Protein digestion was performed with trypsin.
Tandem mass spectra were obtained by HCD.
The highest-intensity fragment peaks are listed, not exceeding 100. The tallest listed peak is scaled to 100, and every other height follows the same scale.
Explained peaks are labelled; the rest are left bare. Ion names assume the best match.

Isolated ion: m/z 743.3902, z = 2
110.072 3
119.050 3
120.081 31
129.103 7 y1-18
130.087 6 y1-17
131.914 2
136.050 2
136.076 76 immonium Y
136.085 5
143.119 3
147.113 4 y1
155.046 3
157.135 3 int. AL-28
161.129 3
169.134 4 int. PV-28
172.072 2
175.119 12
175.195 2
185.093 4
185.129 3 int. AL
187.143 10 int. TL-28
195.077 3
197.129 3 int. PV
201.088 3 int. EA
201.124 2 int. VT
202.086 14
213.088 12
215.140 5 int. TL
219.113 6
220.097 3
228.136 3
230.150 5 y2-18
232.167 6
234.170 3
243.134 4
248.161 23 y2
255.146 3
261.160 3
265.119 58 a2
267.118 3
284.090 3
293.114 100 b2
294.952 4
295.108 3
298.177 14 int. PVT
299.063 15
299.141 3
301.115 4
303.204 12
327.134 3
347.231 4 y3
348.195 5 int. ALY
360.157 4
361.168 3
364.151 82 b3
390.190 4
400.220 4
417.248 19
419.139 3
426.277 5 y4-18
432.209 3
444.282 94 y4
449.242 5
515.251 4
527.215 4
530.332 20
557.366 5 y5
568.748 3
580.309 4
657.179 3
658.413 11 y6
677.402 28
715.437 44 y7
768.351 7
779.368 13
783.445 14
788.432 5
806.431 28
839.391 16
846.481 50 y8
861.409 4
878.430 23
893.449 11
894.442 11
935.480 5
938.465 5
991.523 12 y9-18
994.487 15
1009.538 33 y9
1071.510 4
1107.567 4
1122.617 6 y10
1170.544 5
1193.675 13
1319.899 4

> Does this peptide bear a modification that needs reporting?
No modifications to list.

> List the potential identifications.
YEALYMGTLPVTK, probability 0.99